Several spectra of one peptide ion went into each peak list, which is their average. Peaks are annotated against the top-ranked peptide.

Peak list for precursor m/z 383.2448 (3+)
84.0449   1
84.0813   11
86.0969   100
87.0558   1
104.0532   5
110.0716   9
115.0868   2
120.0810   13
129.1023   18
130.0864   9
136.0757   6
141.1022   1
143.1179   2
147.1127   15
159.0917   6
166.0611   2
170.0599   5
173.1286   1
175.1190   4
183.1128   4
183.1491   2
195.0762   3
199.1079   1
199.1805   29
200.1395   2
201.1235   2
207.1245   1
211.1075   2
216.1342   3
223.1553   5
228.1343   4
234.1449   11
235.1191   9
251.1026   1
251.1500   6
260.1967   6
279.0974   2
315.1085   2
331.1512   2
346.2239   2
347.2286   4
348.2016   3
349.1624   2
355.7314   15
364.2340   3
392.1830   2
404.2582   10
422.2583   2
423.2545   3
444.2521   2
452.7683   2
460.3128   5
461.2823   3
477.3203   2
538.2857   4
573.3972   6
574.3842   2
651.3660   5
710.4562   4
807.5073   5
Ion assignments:
147.1127,y1 +K
234.1449,y2 +S
347.2286,y3 +L
460.3128,y4 +I
573.3972,y5 +I
710.4562,y6 +H
355.7314,y6++
807.5073,y7 +P
404.2582,y7++
461.2823,y8++ +N
129.1023,y1-H2O
130.0864,y1-NH3
216.1342,y2-H2O
452.7683,y8-NH3++
199.1805,a2
173.1286,internal LS-CO
183.1128,internal LS-H2O
200.1395,internal IN-CO
201.1235,internal LS
207.1245,internal PH-CO
223.1553,internal HI-CO
228.1343,internal IN
235.1191,internal PH
251.1500,internal HI
348.2016,internal PHI
349.1624,internal NPH
364.2340,internal HII
477.3203,internal HIIL
84.0813,Imm-K-NH3
86.0969,Imm-L/I
87.0558,Imm-N
110.0716,Imm-H
Top candidate: LINPHIILSK
Confidence: 0.99
PTMs: none
Explained intensity: 77%
Protein's organism: Escherichia coli

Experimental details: Sampled organism(s): Escherichia coli. Fragmentation was carried out by HCD.